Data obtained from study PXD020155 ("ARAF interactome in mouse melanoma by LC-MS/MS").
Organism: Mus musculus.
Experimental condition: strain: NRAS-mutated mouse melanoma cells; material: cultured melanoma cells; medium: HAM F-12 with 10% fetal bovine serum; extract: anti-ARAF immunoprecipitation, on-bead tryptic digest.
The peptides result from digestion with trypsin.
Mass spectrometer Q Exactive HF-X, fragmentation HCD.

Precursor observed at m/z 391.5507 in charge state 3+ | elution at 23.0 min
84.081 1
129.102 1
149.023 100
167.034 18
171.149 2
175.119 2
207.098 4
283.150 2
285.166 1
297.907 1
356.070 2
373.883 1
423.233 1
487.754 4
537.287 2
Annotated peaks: 175.119 (y1+) | 423.233 (y7++) | 487.754 (y8++) | 537.287 (y9++) | 285.166 (y2-H2O+) | 171.149 (a2+)
ID: VVEASDRLQR, probability 90%
PTMs: none | Formula: C48H85N17O17 | Calculated monoisotopic mass: 1171.6309 Da | Precursor error: -0.6 ppm | Source protein: E3 ubiquitin-protein ligase BRE1B (Rnf40, Q3U319) | Protein positions: 195-204 | Species: Mus musculus | Observed mass: 1171.630 Da